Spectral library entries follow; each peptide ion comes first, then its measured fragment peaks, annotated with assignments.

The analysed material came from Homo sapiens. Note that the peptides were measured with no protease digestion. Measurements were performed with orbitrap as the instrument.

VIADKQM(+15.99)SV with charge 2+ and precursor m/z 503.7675
70.0655	4	?
72.0815	36	immonium V
84.0450	2	immonium Q-NH3
84.0813	5	immonium K-NH3
86.0971	63	immonium L/I
101.0718	1	immonium Q
110.0719	3	?
118.0870	2	y1
129.1026	15	?
133.0617	4	?
149.0453	4	?
157.1344	2	?
159.1130	1	?
167.0557	2	?
185.1654	100	a2
187.1082	2	y2-H2O
205.1187	5	y2
213.1604	24	b2
213.6071	3	?
226.1195	2	?
244.1307	2	internal-DK
276.1027	1	internal-QM(+15.99)
282.0523	3	?
284.1965	1	b3
297.1571	2	?
299.0635	3	?
315.1660	4	internal-ADK
332.1918	1	?
344.9758	1	?
346.1065	3	?
352.1534	2	y3
372.1869	1	internal-DKQ
416.0378	3	?
425.2151	5	?
428.2507	1	internal-IADK
443.2263	12	internal-ADKQ
445.1740	1	?
462.2056	6	y4-H2O
463.1880	2	y4-NH3
469.8691	4	?
480.2127	5	y4
485.9030	2	?
487.8791	9	?
491.2310	2	internal-KQM(+15.99)S
509.2374	2	?
526.2603	5	?
538.2977	2	?
544.3000	1	?
556.3062	3	?
590.2623	8	?
599.1191	5	?
608.3085	6	y5
613.2986	2	?
659.2849	3	?
660.2678	2	?
677.2939	6	?
690.9475	3	?
703.3501	2	?
713.3574	2	?
723.3361	7	y6
730.3779	15	y7-CH4SO
776.3679	4	y7-H2O
794.3749	41	y7
907.4281	2	?
Confidence: 99%

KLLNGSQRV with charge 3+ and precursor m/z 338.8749
72.0790	14	immonium V
74.0606	4	?
84.0451	10	immonium Q-NH3
84.0815	100	immonium K-NH3
86.0971	65	immonium L/I
87.0563	18	immonium N
99.0560	8	?
101.1078	4	a1
110.0720	5	?
112.0876	4	immonium R-NH3
118.0872	5	y1
120.0813	12	?
129.1028	52	?
136.0756	4	?
137.0350	5	?
196.0730	5	?
197.1655	21	?
199.1809	16	internal-LL-CO
204.1357	5	?
213.2491	5	?
214.0822	4	?
219.1497	5	?
224.1767	5	b2-H2O
225.1596	10	b2-NH3
227.1764	8	internal-LL
236.6298	4	y4-NH3 2+
242.1866	9	b2
245.1136	4	?
257.1601	4	y2-NH3
264.6486	6	y5-H2O 2+
267.1583	33	?
268.1405	8	?
270.1915	4	?
274.1880	24	y2
281.1551	4	?
285.1669	4	internal-QR
286.1508	14	?
303.1783	17	?
304.1506	7	?
309.1553	5	?
311.2078	4	?
315.8455	6	?
321.5216	5	?
337.2605	7	b3-H2O
355.2712	15	b3
385.2204	41	y3-NH3
390.2096	6	?
402.2472	64	y3
430.2279	5	?
452.2875	6	b4-NH3
454.2392	7	?
489.2783	19	y4
509.3102	4	b5-NH3
528.2878	5	y5-H2O
546.3011	11	y5
550.3362	24	?
590.2671	6	?
608.2791	6	?
625.3077	7	?
626.2921	4	?
642.3340	7	y6-H2O
721.3615	4	?
767.4600	5	?
1013.6450	6	?
Confidence: 99%

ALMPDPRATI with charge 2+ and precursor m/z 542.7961
84.0450	1	?
84.0815	25	?
86.0971	22	immonium L/I
87.0558	3	?
88.0399	1	immonium D
104.0534	20	immonium M
110.0718	1	?
120.0812	28	?
129.1026	10	?
132.1022	1	y1
136.0760	5	?
155.1183	10	?
157.1343	24	a2
166.0869	1	?
171.1134	2	?
182.0817	1	?
185.0922	3	internal-PD-CO
185.1289	22	b2
198.1688	5	?
199.1816	2	?
203.1218	13	?
213.0876	6	internal-PD
215.1949	1	?
217.0807	2	?
231.1161	5	?
242.1861	2	?
254.1609	1	internal-PR
262.1198	2	?
271.1481	4	?
300.1574	6	?
318.1485	1	?
327.2761	1	?
344.1251	2	?
383.2451	2	?
384.2318	2	?
385.2134	15	y7 2+
386.2491	2	?
393.3234	8	?
411.1303	1	?
411.2420	2	?
414.2444	4	?
427.3757	2	?
428.2508	2	?
444.2570	3	?
450.7386	2	y8 2+
485.2601	1	?
496.3308	2	?
497.3182	2	?
513.3362	1	?
514.3435	38	?
524.3293	8	?
524.8835	2	?
540.3131	1	y5-NH3
557.3411	100	y5
601.3107	8	?
655.5529	4	?
672.3688	2	y6
711.5427	2	?
731.4371	2	?
769.4224	13	y7
801.5156	2	?
825.5876	1	?
857.4949	8	?
900.4650	2	y8
Confidence: 99%

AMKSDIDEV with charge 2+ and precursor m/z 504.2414
70.0662	25	?
72.0815	100	immonium V
74.0611	8	?
84.0453	26	immonium E-H2O
84.0815	40	immonium K-NH3
86.0970	87	immonium L/I
88.0399	6	immonium D
102.0556	38	immonium E
110.0719	17	?
118.0868	63	y1
127.0870	46	?
129.1026	77	?
134.0605	17	?
136.0761	40	?
141.0911	6	?
143.1184	12	?
150.0456	11	?
165.0550	9	?
168.0547	7	?
173.1043	7	?
175.0905	32	a2
180.0663	10	?
182.0818	12	?
183.1134	22	?
185.1658	11	?
201.1240	6	?
203.0853	7	b2
217.0826	14	?
221.0851	7	?
229.1190	47	y2-H2O
245.0768	23	?
281.0516	18	?
297.0832	24	?
299.0622	31	?
331.1649	7	internal-KSD
333.1039	20	?
344.9781	8	?
416.0371	22	?
418.2143	7	b4
431.1800	6	internal-SDID
439.2544	7	?
444.2484	10	internal-KSDI
447.7679	18	?
469.8738	8	?
487.8801	17	?
502.2943	10	?
533.2407	18	b5
559.2759	29	?
563.0981	25	?
598.3316	12	?
599.1183	53	?
616.3472	17	?
618.3251	10	a6
646.3219	13	b6
683.4265	13	?
688.3193	10	?
690.9454	14	?
719.0533	10	?
761.3514	19	b7
805.3928	6	y7
825.4508	7	?
890.4095	6	?
1118.5979	22	?
1330.7544	22	?
Confidence: 99%